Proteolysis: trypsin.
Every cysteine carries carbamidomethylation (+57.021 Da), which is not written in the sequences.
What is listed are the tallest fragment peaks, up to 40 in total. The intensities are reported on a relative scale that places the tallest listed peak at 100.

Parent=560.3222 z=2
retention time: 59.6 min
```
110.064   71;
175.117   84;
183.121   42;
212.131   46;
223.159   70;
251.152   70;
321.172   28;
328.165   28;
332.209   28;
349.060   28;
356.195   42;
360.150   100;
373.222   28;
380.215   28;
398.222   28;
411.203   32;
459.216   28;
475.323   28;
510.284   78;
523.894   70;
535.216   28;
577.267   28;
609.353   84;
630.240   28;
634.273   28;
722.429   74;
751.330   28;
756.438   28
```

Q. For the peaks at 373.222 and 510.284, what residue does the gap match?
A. The difference is 137.062, which corresponds to histidine (H), residue mass 137.059.

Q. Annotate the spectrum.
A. {"y1": 175.12, "y3": 373.22, "y4": 510.28, "y5": 609.35, "y6": 722.43, "b3": 398.22, "y3-NH3": 356.20, "b3-H2O": 380.22}

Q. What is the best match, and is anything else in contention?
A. LFHLVHPTR - very high